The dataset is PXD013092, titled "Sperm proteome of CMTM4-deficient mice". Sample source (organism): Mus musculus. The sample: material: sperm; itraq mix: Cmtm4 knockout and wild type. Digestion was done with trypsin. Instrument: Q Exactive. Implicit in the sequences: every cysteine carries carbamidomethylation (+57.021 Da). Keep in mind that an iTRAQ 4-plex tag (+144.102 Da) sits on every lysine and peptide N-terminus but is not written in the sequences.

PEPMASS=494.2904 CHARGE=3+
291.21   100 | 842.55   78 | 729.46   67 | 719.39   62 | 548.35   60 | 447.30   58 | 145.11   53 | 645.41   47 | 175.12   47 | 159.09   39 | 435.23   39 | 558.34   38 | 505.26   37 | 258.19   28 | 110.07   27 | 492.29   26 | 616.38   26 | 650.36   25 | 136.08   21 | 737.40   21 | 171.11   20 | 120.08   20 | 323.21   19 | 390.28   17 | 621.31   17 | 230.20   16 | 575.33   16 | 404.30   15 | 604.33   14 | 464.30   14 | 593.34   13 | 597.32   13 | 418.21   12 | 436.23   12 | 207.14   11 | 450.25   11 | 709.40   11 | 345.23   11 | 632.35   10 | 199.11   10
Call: ISFTGSVPTGVK - very high, 99%
Mods: only the fixed ones; Elemental formula: C62[13C]6H113N15[15N]2O19; Mass error: -3.2 ppm; Share of listed intensity explained: 56%; Backbone bonds with an ion: 11 of 11; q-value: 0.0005; Source protein: 4-trimethylaminobutyraldehyde dehydrogenase (Aldh9a1, Q9JLJ2); Protein positions: 228-239; Neutral mass: 1479.849 Da; Residues the ladder does not order: none
Assigned peaks: immonium F (120.08); intact tag (145.11); internal PT-CO (171.11); internal PT (199.11); a1 (230.20); b1 (258.19); y1 (291.21); y5^2 (323.21); b2 (345.23); y2 (390.28); y3 (447.30); a3 (464.30); b3 (492.29); y4 (548.35); b4-H2O (575.33); b4 (593.34); b5-H2O (632.35); y5 (645.41); b5 (650.36); a6 (709.40); b6-H2O (719.39); b6 (737.40)